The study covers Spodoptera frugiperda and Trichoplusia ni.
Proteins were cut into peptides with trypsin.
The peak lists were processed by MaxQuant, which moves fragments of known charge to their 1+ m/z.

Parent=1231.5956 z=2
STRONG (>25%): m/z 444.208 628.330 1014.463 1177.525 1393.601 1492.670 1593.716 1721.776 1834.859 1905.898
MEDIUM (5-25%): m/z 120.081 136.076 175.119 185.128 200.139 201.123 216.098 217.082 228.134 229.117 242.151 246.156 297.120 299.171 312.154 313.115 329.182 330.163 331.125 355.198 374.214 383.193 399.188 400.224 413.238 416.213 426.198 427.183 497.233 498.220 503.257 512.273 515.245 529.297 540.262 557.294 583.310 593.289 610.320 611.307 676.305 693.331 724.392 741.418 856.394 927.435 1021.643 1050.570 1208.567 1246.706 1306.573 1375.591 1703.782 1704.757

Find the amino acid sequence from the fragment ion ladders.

The precursor at m/z 1231.5956 with charge 2+ has a neutral mass of 2461.177 Da.

y ions in order from the C-terminus, measured from water plus a proton (19.018):
y1 175.119: +156.101 = R
y2 246.156: +71.037 = A
y3 374.214: +128.058 = Q
y4 503.257: +129.043 = E
y5 693.331: +190.074 = W(+3.99)
y6 856.394: +163.063 = Y
y7 927.435: +71.041 = A
y8 1014.463: +87.028 = S
y9 1177.525: +163.062 = Y
y10 1306.573: +129.048 = E
y11 1393.601: +87.028 = S
y12 1492.670: +99.069 = V
y13 1593.716: +101.046 = T
y14 1721.776: +128.060 = Q
y15 1834.859: +113.083 = L/I
y16 1905.898: +71.039 = A
Taking the last y ion from MH+ leaves 556.29 = a gap (residues unknown)

Reading the b ions from the N-terminus, with a proton (1.007) as the start:
b2 229.117: +228.110 = possibly D + L/I, or E + V, or M + P
b3 330.163: +101.046 = T
b4 444.208: +114.045 = N
b5 557.294: +113.086 = L/I
b6 628.330: +71.036 = A
b7 741.418: +113.088 = L/I

Sequence with mass gaps: [228.110 Da]TNLALQTVSEYSAYW[Trp->Kynurenin]EQAR. Read L as L or I.

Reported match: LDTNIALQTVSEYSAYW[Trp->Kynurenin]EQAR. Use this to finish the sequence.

228.110 = LD (calculated 228.111)
Whole peptide: calculated 2461.176 Da, measured 2461.177.

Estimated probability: 90%
Assigned peaks:
m/z 136.076: immonium Y
m/z 175.119: y1
m/z 185.128: int. IA
m/z 200.139: int. NI-CO
m/z 201.123: a2
m/z 216.098: int. TN
m/z 217.082: int. DT
m/z 228.134: int. NI
m/z 229.117: b2
m/z 242.151: int. LQ
m/z 246.156: y2
m/z 299.171: int. NIA
m/z 312.154: b3-H2O
m/z 313.115: int. DTN-H2O
m/z 329.182: int. TNI
m/z 330.163: b3
m/z 331.125: int. DTN
m/z 374.214: y3
m/z 416.213: a4
m/z 426.198: b4-H2O
m/z 427.183: b4-NH3
m/z 444.208: b4
m/z 503.257: y4
m/z 529.297: a5
m/z 540.262: b5-NH3
m/z 557.294: b5
m/z 610.320: b6-H2O
m/z 611.307: b6-NH3
m/z 628.330: b6
m/z 676.305: y5-NH3
m/z 693.331: y5
m/z 724.392: b7-NH3
m/z 741.418: b7
m/z 856.394: y6
m/z 927.435: y7
m/z 1014.463: y8
m/z 1177.525: y9
m/z 1306.573: y10
m/z 1375.591: y11-H2O
m/z 1393.601: y11
m/z 1492.670: y12
m/z 1593.716: y13
m/z 1704.757: y14-NH3
m/z 1721.776: y14
m/z 1834.859: y15
m/z 1905.898: y16